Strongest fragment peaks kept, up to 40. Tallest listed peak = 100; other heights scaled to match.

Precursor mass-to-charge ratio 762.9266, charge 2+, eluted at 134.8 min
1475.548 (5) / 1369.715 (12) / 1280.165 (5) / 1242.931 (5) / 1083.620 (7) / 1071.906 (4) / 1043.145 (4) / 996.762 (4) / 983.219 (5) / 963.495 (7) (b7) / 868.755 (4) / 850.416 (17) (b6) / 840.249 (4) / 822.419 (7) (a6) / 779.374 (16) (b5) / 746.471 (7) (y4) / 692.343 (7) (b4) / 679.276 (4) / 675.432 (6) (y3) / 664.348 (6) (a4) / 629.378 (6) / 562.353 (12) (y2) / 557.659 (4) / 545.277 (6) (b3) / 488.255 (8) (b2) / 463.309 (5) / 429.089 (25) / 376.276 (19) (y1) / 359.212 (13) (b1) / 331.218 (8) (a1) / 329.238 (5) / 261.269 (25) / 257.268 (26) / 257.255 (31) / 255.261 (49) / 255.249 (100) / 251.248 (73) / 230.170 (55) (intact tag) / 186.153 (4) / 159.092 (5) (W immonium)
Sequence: (tmt)-EEGFSALWK(tmt) (very strong)
Modified residues: a TMT 6/10/11-plex tag on the N-terminus and a TMT 6/10/11-plex tag on K9
Calculated mass: 1523.8390 Da
Precursor error: -0.2 ppm
Matched intensity: 32%
Backbone bonds with an ion: 8 of 8
Stretches of unproven order: none

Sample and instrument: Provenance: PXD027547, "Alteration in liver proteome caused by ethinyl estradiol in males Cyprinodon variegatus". Sample organism: Cyprinodon variegatus. Recorded for this sample: run type: fraction series; material: liver; sex: male; TMT mix: 5 ethinyl estradiol 100 ng/L pools and 5 solvent control (DMSO) pools; time: 7 days exposure. Protein cleavage by trypsin. Mass spectrometer: LTQ Orbitrap Elite.